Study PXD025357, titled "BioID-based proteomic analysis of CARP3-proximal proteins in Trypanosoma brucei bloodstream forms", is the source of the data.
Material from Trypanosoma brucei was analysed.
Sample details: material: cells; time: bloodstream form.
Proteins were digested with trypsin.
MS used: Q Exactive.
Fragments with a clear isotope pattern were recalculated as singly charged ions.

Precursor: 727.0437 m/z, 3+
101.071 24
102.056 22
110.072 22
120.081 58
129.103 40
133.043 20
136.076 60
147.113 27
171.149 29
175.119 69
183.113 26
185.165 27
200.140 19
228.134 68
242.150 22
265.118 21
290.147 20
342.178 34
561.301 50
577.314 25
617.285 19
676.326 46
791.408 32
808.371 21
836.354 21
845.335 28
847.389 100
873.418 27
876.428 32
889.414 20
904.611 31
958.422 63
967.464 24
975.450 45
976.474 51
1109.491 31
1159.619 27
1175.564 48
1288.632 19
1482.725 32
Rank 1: LNNILEH(cam)ISIQGNDGETVR - favoured, 70%; else none of these - outside chance, 30%
Precursor neutral mass: 2178.109 Da
Fragment ions:
101.071 24 imm Q
102.056 22 imm E
110.072 22 imm H
120.081 58 none
129.103 40 none
133.043 20 none
136.076 60 none
147.113 27 none
171.149 29 none
175.119 69 y1
183.113 26 none
185.165 27 none
200.140 19 a2
228.134 68 b2
242.150 22 int(IQ)
265.118 21 none
290.147 20 none
342.178 34 b3
561.301 50 y5
577.314 25 none
617.285 19 none
676.326 46 y6
791.408 32 none
808.371 21 none
836.354 21 none
845.335 28 none
847.389 100 y8
873.418 27 none
876.428 32 none
889.414 20 none
904.611 31 none
958.422 63 y9-NH3
967.464 24 none
975.450 45 y9
976.474 51 none
1109.491 31 none
1159.619 27 none
1175.564 48 y11
1288.632 19 none
1482.725 32 y13